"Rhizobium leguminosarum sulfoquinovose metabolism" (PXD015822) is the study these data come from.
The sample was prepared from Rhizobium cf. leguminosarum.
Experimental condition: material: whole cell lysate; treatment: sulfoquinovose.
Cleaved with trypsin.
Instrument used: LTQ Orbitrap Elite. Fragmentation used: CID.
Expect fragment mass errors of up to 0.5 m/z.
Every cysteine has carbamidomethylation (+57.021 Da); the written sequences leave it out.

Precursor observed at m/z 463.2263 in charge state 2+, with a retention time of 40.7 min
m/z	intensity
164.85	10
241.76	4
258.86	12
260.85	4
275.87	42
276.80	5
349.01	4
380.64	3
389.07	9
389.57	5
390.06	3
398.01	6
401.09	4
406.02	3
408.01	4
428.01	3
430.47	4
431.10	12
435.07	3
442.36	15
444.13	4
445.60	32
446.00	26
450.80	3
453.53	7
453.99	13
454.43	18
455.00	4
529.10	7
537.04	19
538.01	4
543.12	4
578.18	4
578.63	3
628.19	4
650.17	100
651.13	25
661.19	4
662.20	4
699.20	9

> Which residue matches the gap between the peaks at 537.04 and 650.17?
The difference is 113.13, which corresponds to leucine or isoleucine (L/I), residue mass 113.08.

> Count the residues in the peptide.
8 residues in total.

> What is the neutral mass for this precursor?
924.438 Da, i.e. (m/z − 1.00728) × 2.

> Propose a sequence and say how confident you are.
1. FQLEM(+15.99)GGK (confidence 0.98)

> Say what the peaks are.
258.86: b2-NH3
275.87: b2
389.07: b3
389.57: y7²⁺
408.01: y4
453.99: precursor-H2O²⁺
537.04: y5
538.01: y5 M+1
650.17: y6
651.13: y6 M+1

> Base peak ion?
m/z: 650.17 | Ion: y6 | Description: the last 6 residues (LEMGGK), charge 1+

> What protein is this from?
Aldehyde dehydrogenase (A4U53_02900, A0A179BSX8, Rhizobium leguminosarum), residues 243 to 250 (not unique: other genes encoding it, 21).

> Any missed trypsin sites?
Missed sites: 0.